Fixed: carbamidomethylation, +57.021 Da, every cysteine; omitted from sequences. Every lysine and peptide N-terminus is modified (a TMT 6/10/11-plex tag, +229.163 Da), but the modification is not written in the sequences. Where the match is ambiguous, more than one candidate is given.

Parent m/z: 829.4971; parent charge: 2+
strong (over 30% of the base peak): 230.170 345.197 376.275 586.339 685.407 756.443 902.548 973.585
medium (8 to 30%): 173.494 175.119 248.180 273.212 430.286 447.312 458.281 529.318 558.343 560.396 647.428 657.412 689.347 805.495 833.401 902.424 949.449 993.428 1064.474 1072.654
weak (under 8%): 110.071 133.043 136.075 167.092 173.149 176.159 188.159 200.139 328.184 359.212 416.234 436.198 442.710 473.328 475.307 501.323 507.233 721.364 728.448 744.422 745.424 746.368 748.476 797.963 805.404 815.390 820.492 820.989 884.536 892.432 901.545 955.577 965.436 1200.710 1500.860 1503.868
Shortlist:
- DLQVAPGTSLAK: 0.99
PTMs: only the fixed ones
Chemical formula: C68[13C]8H130N16[15N]2O22
Error: -1.2 ppm
Explained intensity: 70%
Measured neutral mass: 1656.980 Da
Peak annotations:
230.170 → whole tag
345.197 → b1
376.275 → y1
430.286 → a2
447.312 → y2
458.281 → b2
558.343 → a3
560.396 → y3
586.339 → b3
647.428 → y4
657.412 → a4
685.407 → b4
728.448 → a5
748.476 → y5
756.443 → b5
805.495 → y6
820.492 → p-H2O++
820.989 → p-NH3++
884.536 → y7-H2O
902.548 → y7
955.577 → y8-H2O
973.585 → y8
1072.654 → y9
1200.710 → y10

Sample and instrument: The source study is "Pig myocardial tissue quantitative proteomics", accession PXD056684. The sample was taken from Sus scrofa domesticus. Experimental condition: strain: Large White; material: myocardial tissue. Protein cleavage by trypsin. Note that the data were acquired on Orbitrap Fusion with HCD fragmentation.